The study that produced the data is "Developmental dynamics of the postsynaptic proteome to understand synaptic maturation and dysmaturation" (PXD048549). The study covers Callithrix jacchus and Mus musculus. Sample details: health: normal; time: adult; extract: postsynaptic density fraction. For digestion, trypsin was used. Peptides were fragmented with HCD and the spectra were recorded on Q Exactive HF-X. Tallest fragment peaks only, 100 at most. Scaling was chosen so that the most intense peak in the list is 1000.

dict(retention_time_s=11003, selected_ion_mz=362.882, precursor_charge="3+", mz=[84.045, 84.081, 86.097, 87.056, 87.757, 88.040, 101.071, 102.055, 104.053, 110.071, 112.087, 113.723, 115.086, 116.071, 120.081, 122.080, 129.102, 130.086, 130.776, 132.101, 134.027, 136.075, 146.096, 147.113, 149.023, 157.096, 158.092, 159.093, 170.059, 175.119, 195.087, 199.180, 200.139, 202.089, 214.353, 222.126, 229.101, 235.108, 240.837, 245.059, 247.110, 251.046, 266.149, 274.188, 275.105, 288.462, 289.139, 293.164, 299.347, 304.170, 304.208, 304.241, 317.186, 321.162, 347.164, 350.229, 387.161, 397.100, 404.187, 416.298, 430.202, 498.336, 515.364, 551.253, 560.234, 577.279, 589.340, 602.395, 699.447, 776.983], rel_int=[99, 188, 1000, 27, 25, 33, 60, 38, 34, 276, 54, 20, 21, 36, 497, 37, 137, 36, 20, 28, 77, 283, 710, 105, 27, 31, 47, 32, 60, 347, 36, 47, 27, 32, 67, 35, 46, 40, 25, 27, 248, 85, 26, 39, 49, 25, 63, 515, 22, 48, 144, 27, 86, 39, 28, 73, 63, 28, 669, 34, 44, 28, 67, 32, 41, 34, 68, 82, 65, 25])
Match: C[Carboxymethyl]IIPSVIKR, 99%
Modifications: carboxymethylation on C1 | Elemental formula: C48H87N13O13S | Matched intensity: 32% | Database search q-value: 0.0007 | Measured neutral mass: 1085.624 Da
What each peak is:
- 175.119: y1 +R
- 416.298: y3 +IK
- 515.364: y4 +V
- 602.395: y5 +S
- 699.447: y6 +P
- 350.229: y6(2+)
- 275.105: b2 +C[Carboxymethyl]I
- 158.092: y1-NH3
- 200.139: y3-NH3(2+)
- 498.336: y4-NH3
- 134.027: a1
- 247.110: a2
- 84.081: imm(K-NH3)
- 86.097: imm(L/I)
- 112.087: imm(R-NH3)